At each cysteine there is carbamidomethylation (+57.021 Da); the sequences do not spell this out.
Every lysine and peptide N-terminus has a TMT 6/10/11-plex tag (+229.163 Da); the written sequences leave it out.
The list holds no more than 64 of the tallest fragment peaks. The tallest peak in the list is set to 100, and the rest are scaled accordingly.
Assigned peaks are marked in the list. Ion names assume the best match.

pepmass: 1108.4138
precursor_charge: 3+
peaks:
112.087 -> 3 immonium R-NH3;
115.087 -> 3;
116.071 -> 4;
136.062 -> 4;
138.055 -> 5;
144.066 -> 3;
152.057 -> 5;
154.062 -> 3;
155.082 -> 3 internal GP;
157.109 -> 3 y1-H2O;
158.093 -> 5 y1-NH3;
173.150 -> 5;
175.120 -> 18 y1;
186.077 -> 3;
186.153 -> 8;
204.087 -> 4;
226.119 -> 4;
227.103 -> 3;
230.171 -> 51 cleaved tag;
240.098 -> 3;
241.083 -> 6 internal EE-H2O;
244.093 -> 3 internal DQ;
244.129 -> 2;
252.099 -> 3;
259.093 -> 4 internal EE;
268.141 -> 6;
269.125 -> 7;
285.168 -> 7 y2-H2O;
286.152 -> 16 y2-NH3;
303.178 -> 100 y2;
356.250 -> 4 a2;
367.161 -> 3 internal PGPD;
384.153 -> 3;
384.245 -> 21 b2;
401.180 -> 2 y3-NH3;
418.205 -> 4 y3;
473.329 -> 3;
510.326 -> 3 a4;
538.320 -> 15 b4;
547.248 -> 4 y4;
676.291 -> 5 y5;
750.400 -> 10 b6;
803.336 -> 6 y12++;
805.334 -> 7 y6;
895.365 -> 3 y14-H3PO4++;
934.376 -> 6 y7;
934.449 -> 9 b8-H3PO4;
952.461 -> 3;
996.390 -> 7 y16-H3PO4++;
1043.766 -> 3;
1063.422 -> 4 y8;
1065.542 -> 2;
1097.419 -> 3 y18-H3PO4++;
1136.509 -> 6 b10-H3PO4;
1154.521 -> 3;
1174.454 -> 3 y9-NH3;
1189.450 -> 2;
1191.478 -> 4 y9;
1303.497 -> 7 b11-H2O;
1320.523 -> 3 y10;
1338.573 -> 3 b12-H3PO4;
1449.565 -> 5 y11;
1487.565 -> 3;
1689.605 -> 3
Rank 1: PGPGPDS(ph)DSDSDS(ph)DREEQEEEEEDQR
Posterior probability: 45%
Close rivals: PGPGPDSDS(ph)DSDS(ph)DREEQEEEEEDQR [35%]; PGPGPDSDSDS(ph)DS(ph)DREEQEEEEEDQR [5%]
Source protein: Protein phosphatase 1 regulatory subunit 37 (Ppp1r37, Q8BKR5) | Residues: 508-533 | Measured neutral mass: 3322.220 Da

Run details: Taxon: Mus musculus. The sample: strain: C57BL/6J; material: pancreatic islets.